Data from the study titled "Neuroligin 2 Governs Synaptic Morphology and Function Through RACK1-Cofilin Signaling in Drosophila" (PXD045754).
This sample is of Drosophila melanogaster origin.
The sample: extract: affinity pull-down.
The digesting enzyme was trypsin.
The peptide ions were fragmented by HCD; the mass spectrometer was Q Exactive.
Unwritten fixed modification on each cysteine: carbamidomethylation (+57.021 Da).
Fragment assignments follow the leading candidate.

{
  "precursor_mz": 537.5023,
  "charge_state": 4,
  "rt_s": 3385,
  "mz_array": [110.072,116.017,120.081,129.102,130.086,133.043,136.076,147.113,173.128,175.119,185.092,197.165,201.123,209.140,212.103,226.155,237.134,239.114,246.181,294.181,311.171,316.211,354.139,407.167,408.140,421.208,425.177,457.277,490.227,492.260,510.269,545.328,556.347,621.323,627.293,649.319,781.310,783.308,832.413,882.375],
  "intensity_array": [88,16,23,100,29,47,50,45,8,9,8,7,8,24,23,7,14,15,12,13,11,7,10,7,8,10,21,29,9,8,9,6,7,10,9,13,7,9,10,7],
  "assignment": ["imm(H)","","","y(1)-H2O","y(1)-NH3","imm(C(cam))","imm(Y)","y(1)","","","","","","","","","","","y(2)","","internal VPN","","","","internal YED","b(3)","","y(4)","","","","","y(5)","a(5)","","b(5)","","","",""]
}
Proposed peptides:
1) KYEDICPSTHNMDVPNVK | probable, 90%
Modifications: only the fixed ones
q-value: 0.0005
Protein match: Eukaryotic translation initiation factor 5A (eEF5, Q9GU68)
Protein positions: 69-86
Taxon: Drosophila melanogaster
Neutral mass: 2145.980 Da